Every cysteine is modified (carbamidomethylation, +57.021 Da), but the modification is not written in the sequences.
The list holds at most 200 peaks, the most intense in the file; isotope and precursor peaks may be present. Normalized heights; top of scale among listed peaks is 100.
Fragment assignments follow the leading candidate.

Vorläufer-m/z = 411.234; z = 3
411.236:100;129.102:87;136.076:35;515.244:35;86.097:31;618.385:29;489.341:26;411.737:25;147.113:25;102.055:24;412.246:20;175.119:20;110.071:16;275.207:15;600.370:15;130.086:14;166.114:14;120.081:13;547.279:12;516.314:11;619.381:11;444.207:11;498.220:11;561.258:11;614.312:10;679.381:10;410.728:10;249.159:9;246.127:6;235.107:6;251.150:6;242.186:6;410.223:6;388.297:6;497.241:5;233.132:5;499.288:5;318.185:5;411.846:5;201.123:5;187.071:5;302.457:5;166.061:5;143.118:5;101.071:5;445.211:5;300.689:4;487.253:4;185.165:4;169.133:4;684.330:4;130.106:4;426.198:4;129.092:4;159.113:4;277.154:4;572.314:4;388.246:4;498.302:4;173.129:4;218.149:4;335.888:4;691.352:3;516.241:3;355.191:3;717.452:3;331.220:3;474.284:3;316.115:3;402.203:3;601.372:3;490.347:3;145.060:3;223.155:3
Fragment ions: 147.113 -> y1, 275.207 -> y2, 388.297 -> y3, 489.341 -> y4, 618.385 -> y5, 717.452 -> y6, 444.207 -> b4, 515.244 -> b5, 614.312 -> b6, 129.102 -> y1-H2O, 130.086 -> y1-NH3, 600.370 -> y5-H2O, 300.689 -> y5-H2O^2, 426.198 -> b4-H2O, 497.241 -> b5-H2O, 498.220 -> b5-NH3, 487.253 -> a5, 411.236 -> parent^3, 316.115 -> internal-ADE, 86.097 -> immonium L/I, 102.055 -> immonium E, 130.106 -> y1-H2O iso1, 445.211 -> b4 iso1, 490.347 -> y4 iso1, 601.372 -> y5-H2O iso1
Shortlist:
  KADEAVETLKK (high)
Modifications: none
Intensity explained: 57%
Backbone bonds with an ion: 7 of 10
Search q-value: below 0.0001
Protein match: MICOS complex subunit MIC60 (100123668, A0A7M7LUE4)
Measured neutral mass: 1230.680 Da
Order taken from the database: K1-E4

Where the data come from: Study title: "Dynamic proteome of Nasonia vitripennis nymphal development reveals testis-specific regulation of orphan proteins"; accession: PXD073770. Biological source: Nasonia vitripennis. Digestion of the proteins employed trypsin. Instrument = Q Exactive HF.